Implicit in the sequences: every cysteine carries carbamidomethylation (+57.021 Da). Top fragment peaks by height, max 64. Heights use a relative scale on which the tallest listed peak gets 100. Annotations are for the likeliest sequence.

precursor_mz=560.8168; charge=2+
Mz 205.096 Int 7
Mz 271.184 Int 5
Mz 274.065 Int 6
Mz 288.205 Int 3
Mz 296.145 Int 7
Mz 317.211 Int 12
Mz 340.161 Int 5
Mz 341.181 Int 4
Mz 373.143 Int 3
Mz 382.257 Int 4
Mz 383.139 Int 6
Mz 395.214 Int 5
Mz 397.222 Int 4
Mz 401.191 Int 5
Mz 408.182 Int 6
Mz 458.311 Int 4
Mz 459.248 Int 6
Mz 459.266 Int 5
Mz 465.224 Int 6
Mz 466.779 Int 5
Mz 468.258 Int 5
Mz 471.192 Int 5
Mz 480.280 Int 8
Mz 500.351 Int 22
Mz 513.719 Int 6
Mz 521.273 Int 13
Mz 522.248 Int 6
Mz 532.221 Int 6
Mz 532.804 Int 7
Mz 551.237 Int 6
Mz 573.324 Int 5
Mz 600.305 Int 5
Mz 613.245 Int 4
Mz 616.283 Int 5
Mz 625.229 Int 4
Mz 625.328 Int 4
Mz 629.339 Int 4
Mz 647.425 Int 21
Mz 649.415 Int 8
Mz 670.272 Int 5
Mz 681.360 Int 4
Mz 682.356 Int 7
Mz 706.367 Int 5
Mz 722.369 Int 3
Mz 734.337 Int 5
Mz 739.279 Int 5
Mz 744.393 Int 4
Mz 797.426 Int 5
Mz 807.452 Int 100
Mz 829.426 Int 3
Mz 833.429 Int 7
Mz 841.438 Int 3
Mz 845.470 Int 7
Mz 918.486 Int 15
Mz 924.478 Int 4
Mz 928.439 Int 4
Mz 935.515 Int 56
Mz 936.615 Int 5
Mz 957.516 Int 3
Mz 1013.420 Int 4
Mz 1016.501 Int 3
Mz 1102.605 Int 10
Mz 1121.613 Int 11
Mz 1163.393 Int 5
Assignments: 288.205: y2; 468.258: y7^2; 500.351: y4; 647.425: y5; 807.452: y6; 833.429: b7; 918.486: y7-17; 935.515: y7
Peptide call: GKQCFLVLR (0.99)
Modifications: only the fixed ones; Formula: C50H85N15O12S; Theoretical neutral mass: 1119.6223 Da; Error: -2.9 ppm; Explained intensity: 43%; Bond coverage: 5 of 8; Protein: Aspartate--tRNA ligase, cytoplasmic (Dars1, Q922B2); Taxon: Mus musculus; Order not fixed by the main ion series: G1-K2, L6-V7, L8-R9

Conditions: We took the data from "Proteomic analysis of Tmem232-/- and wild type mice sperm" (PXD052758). The sample analysed here came from Mus musculus. Sample details: material: sperm from caudal epididymis; time: 8 weeks old; multiplexed genotypes: Tmem232 knockout and wild type. The enzyme used for digestion was trypsin. Data were collected on timsTOF Pro. Charge deconvolution was applied to those fragments whose charge was readable.